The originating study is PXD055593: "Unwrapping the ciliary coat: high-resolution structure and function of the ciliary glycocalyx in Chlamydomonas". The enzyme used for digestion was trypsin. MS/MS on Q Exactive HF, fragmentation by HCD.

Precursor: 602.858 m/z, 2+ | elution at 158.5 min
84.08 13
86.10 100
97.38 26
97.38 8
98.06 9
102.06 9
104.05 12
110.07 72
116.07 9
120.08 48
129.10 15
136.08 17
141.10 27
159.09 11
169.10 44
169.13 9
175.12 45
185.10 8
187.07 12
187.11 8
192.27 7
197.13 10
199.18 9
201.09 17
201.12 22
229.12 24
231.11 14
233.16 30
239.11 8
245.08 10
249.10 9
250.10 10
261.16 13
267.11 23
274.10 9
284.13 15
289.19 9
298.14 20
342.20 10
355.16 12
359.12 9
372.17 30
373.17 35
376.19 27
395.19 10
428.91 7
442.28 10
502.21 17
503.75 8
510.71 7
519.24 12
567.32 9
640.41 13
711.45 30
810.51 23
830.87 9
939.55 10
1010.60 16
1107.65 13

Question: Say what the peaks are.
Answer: 175.12 is y1 +R | 442.28 is y4 +PVA | 640.41 is y6 +VV | 711.45 is y7 +A | 810.51 is y8 +V | 939.55 is y9 +E | 1010.60 is y10 +A | 1107.65 is y11 +P | 395.19 is b4 | 102.06 is E immonium

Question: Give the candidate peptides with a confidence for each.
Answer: PPAEVAVVPVAR (confident)

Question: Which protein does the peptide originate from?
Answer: Uncharacterized protein (CHLRE_16g654800v5, A0A2K3CT47), residues 948 to 959.

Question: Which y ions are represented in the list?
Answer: y1, y4, y6, y7, y8, y9, y10 and y11.

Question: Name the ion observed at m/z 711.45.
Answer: Ion: y7. m/z: 711.45. Corresponds to the last 7 residues (AVVPVAR), charge 1+.

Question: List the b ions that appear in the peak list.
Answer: b4.